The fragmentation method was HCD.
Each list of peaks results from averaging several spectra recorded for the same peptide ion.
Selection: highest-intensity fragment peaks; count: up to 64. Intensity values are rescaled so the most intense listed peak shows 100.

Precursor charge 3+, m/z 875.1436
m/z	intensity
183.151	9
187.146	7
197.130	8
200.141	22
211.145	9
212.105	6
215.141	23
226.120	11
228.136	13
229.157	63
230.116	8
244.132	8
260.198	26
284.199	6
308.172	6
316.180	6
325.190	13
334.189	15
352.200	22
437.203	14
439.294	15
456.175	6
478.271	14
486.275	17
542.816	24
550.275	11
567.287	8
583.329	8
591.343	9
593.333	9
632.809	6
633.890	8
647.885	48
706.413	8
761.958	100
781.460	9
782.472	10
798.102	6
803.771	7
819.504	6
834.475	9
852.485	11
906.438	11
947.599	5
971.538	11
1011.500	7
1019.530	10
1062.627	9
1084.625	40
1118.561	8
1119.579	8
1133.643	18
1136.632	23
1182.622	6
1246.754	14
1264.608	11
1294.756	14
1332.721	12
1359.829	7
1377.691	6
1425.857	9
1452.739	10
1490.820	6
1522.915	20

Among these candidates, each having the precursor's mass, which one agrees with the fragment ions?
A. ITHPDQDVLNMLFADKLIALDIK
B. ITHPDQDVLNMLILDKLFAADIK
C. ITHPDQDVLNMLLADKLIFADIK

Option C, ITHPDQDVLNMLLADKLIFADIK. In terms of matched b and y ions, the counts are 14 for A, 15 for B and 18 for C.

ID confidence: 99%
Ions assigned: 187.146: a2, 197.130: b2-H2O, 215.141: b2, 260.198: y2, 334.189: b3-H2O, 352.200: b3, 456.175: int PDQD, 567.287: b10++, 593.333: y5, 632.809: b11++, 706.413: y6, 803.771: y21+++, 819.504: y7, 906.438: b8, 947.599: y8, 1019.530: b9, 1062.627: y9, 1136.632: y20++, 1182.622: b21++, 1246.754: y11, 1264.608: b11, 1359.829: y12, 1377.691: b12